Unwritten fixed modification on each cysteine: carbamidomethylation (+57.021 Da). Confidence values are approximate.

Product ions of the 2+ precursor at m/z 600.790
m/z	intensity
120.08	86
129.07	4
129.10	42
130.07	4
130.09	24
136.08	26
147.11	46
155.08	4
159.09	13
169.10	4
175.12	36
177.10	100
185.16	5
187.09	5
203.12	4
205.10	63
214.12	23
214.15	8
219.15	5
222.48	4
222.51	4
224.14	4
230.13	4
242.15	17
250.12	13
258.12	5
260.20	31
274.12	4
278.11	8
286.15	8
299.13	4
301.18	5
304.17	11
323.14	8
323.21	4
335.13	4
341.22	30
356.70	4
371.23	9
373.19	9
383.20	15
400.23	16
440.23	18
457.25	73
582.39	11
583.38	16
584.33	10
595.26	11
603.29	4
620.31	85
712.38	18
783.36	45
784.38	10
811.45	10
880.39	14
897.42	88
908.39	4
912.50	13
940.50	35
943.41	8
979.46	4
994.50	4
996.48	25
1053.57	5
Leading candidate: GFVNYYGPQR (confidence 0.99)
Molecular formula: C56H77N15O15
Intensity explained: 59%
Bond coverage: 6 of 9
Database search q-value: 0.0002
Organism: Mus musculus
Observed mass: 1199.565 Da
Peak annotations:
- 177.10: a2
- 897.42: y7
- 120.08: immonium F
- 620.31: y5
- 457.25: y4
- 205.10: b2
- 175.12: y1
- 136.08: immonium Y
- 996.48: y8
- 214.12: int VN
- 440.23: y4-NH3
- 400.23: y3
- 383.20: y3-NH3
- 880.39: b8-H2O
- 250.12: int NY-CO
- 304.17: b3
- 278.11: int NY
- 286.15: b3-H2O
- 187.09: b2-H2O
- 603.29: y5-NH3
- 979.46: y8-NH3
- 155.08: int GP

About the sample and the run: Sample source (organism): Mus musculus. Digested with trypsin. Acquisition details: instrument Q Exactive HF, fragmentation HCD.